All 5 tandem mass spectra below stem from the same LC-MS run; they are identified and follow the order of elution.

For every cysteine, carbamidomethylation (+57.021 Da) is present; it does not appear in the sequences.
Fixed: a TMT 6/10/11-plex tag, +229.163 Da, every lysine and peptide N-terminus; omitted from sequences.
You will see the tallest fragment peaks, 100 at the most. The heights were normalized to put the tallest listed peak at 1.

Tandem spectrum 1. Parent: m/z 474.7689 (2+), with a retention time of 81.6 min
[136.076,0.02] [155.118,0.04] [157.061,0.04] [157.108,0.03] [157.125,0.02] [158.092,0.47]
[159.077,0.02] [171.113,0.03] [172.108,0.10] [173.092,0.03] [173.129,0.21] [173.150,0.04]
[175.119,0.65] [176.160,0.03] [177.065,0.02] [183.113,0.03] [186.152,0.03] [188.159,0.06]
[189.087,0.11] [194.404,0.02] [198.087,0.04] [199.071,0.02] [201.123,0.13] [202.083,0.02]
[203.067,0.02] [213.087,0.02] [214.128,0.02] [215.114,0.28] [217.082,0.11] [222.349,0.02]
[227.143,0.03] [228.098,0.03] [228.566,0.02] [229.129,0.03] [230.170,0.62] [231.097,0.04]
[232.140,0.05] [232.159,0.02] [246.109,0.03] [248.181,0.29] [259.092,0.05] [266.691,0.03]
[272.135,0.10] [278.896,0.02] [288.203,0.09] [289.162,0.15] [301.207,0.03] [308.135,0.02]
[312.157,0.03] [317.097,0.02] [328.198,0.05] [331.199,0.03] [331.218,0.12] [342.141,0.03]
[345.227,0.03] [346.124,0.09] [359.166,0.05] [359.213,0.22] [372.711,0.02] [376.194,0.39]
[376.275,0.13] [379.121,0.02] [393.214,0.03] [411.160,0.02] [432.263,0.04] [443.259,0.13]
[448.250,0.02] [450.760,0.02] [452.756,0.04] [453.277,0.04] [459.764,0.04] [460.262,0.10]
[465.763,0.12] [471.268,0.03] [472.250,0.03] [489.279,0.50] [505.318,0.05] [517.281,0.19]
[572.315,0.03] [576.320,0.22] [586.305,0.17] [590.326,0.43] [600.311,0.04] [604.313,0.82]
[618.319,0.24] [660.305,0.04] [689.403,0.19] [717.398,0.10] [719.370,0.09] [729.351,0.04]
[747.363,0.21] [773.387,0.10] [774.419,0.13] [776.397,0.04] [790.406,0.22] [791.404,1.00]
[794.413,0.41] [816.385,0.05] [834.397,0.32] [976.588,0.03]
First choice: ETGSLGR
How sure: confident, 99%
Elemental formula: C36[13C]4H70N11[15N]O14
Intensity explained: 48%
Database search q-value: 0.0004
Precursor neutral mass: 947.523 Da
Matched peaks: 175.119 = y1, 232.140 = y2, 345.227 = y3, 489.279 = y5, 590.326 = y6, 359.213 = b1, 460.262 = b2, 517.281 = b3, 604.313 = b4, 717.398 = b5, 774.419 = b6, 157.108 = y1-18, 158.092 = y1-17, 214.128 = y2-18, 215.114 = y2-17, 328.198 = y3-17, 471.268 = y5-18, 472.250 = y5-17, 572.315 = y6-18, 586.305 = b4-18, 331.218 = a1, 576.320 = a4, 689.403 = a5, 465.763 = p-18^2, 228.098 = int. TGS-18, 246.109 = int. TGS, 230.170 = cleaved tag

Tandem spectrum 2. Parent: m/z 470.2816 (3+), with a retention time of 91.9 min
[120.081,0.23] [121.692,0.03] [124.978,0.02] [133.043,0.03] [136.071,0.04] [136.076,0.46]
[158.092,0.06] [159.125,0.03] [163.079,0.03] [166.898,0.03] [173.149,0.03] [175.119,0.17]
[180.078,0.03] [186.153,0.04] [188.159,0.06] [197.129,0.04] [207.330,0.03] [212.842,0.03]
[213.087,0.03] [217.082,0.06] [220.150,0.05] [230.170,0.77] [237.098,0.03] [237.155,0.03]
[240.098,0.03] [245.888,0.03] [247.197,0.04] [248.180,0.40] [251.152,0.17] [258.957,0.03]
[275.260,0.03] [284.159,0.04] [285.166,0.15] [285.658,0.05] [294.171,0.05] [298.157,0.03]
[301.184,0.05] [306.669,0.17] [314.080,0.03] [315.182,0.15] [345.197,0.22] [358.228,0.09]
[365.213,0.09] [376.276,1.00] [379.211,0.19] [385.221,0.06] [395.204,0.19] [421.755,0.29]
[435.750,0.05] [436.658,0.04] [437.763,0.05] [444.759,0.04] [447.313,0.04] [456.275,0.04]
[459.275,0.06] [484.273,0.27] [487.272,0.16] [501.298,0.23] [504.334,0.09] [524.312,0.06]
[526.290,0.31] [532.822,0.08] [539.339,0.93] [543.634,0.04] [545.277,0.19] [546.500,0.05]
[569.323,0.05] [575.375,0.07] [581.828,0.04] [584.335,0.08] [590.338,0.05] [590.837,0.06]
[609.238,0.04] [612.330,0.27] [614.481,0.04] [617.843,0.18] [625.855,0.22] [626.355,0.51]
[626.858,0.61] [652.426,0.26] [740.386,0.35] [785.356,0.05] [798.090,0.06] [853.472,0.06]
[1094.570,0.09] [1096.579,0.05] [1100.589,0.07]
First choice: DRQQLYK
How sure: confident, 99%
Elemental formula: C57[13C]8H107N15[15N]2O17
Intensity explained: 49%
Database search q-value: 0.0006
Precursor neutral mass: 1407.823 Da
Matched peaks: 376.276 = y1, 539.339 = y2, 652.426 = y3, 532.822 = y6^2, 345.197 = b1, 501.298 = b2, 251.152 = b2^2, 315.182 = b3^2, 379.211 = b4^2, 435.750 = b5^2, 524.312 = y6-17^2, 484.273 = b2-17, 612.330 = b3-17, 306.669 = b3-17^2, 740.386 = b4-17, 853.472 = b5-17, 285.166 = int. RQ, 136.076 = Imm-Y, 230.170 = cleaved tag

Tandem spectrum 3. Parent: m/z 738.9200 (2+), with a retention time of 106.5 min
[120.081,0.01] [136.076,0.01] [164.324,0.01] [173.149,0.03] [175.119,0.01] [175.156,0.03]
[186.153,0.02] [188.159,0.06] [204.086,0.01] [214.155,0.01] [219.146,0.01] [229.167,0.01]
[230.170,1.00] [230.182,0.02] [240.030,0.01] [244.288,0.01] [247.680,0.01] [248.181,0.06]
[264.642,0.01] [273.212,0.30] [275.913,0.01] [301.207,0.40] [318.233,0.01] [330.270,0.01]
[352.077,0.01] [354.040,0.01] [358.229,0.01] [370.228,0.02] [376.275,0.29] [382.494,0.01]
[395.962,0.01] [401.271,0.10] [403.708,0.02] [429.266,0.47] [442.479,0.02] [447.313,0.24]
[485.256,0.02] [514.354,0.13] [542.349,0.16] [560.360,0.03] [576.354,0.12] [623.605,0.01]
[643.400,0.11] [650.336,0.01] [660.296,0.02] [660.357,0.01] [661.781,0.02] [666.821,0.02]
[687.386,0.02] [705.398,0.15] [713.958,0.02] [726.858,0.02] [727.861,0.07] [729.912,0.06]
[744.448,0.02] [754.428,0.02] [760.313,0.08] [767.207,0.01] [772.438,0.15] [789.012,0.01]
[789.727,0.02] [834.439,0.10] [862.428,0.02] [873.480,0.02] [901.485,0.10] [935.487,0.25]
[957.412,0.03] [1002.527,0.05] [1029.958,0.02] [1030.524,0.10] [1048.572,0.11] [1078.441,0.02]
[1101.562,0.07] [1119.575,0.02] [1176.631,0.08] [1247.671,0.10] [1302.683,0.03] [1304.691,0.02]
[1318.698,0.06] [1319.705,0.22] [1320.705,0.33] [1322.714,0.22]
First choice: AQITEEEAK
How sure: confident, 99%
Elemental formula: C58[13C]8H111N13[15N]2O22
Intensity explained: 70%
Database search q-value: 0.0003
Precursor neutral mass: 1475.825 Da
Matched peaks: 376.275 = y1, 447.313 = y2, 576.354 = y3, 705.398 = y4, 834.439 = y5, 935.487 = y6, 1048.572 = y7, 1176.631 = y8, 301.207 = b1, 429.266 = b2, 542.349 = b3, 643.400 = b4, 772.438 = b5, 901.485 = b6, 1030.524 = b7, 1101.562 = b8, 687.386 = y4-18, 754.428 = b5-18, 273.212 = a1, 401.271 = a2, 514.354 = a3, 744.448 = a5, 1002.527 = a7, 729.912 = p-18^2, 230.170 = cleaved tag

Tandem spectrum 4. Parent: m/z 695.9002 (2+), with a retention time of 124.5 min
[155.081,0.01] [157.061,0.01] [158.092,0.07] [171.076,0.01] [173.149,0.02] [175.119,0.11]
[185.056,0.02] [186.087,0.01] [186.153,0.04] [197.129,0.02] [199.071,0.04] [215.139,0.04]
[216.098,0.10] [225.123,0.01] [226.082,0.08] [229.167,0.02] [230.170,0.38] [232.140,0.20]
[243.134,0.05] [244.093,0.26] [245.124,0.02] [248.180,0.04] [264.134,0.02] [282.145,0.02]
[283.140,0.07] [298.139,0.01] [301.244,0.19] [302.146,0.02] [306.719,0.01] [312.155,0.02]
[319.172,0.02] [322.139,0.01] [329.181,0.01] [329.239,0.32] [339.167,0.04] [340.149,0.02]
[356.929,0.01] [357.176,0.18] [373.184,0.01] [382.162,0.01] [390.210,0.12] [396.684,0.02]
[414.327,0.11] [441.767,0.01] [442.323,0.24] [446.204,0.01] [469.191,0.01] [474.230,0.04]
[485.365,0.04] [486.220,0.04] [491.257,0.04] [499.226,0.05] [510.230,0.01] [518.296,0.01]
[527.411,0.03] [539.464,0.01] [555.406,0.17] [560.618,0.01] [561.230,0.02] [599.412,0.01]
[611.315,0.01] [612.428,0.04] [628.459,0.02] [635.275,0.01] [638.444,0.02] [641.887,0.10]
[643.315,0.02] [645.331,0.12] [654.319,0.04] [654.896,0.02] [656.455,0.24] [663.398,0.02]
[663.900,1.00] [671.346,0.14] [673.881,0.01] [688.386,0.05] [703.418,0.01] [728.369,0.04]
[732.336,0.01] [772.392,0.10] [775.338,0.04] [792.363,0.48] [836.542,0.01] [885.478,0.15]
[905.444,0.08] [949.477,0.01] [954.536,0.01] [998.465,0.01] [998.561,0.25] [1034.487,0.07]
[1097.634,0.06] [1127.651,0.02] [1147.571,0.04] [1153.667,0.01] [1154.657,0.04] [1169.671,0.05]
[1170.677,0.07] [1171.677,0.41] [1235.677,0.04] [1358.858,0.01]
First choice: VILTPM[+15.9949]TAGSR
How sure: confident, 99%
Elemental formula: C57[13C]4H108N15[15N]O18S
Intensity explained: 53%
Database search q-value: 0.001
Precursor neutral mass: 1389.786 Da
Matched peaks: 175.119 = y1, 319.172 = y3, 390.210 = y4, 491.257 = y5, 949.477 = y9, 329.239 = b1, 442.323 = b2, 555.406 = b3, 656.455 = b4, 158.092 = y1-17, 245.124 = y2-17, 302.146 = y3-17, 373.184 = y4-17, 474.230 = y5-17, 671.346 = y7-64, 772.392 = y8-64, 885.478 = y9-64, 998.561 = y10-64, 638.444 = b4-18, 836.542 = b6-64, 301.244 = a1, 414.327 = a2, 527.411 = a3, 628.459 = a4, 663.900 = p-64^2, 216.098 = int. AGS, 561.230 = int. PM[+15.9949]TAGS, 230.170 = cleaved tag

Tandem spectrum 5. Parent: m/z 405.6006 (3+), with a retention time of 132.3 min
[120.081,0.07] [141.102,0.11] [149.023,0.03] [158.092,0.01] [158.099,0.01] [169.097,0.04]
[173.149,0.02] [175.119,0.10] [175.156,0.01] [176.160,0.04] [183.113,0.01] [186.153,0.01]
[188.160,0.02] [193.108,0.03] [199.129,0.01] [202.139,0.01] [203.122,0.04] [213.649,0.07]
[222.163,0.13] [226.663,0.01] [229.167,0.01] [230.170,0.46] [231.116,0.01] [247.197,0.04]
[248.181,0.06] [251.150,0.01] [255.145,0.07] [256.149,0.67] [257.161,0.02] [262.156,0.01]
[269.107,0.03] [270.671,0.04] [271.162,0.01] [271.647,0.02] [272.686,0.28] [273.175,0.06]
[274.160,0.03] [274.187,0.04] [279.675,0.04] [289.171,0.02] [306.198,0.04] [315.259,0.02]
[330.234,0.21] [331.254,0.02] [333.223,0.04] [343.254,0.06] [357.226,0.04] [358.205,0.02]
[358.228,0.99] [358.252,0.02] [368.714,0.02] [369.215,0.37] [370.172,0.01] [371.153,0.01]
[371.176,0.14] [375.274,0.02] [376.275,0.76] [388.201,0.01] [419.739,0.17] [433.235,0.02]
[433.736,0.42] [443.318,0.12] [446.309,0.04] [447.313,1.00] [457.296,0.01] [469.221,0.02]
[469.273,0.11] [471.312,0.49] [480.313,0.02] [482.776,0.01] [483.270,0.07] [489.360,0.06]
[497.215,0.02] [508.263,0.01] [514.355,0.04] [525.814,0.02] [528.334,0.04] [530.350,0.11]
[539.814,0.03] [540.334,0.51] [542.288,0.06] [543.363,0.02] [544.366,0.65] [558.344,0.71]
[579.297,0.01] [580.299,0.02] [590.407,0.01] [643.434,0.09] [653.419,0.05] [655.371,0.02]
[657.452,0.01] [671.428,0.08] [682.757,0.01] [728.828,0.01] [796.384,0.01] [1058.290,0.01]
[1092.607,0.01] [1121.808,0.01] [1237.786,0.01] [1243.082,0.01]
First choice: QISLPAK
How sure: confident, 99%
Elemental formula: C50[13C]8H101N11[15N]2O14
Intensity explained: 66%
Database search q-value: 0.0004
Precursor neutral mass: 1213.780 Da
Matched peaks: 376.275 = y1, 447.313 = y2, 544.366 = y3, 272.686 = y3^2, 657.452 = y4, 358.228 = b1, 471.312 = b2, 558.344 = b3, 671.428 = b4, 540.334 = b3-18, 653.419 = b4-18, 330.234 = a1, 443.318 = a2, 530.350 = a3, 643.434 = a4, 141.102 = int. PA-28, 169.097 = int. PA, 369.215 = int. SLPA, 230.170 = cleaved tag

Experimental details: Sampled organism(s): Homo sapiens. Sample details: material: lung tissue; clinical group: never-smoker lung adenocarcinoma without EGFR or ALK alteration; extract: tryptic peptides, high-pH reversed-phase fraction, global proteome; fraction: 18. The digest was prepared with trypsin. The spectra come from Q Exactive, and fragmentation was by HCD.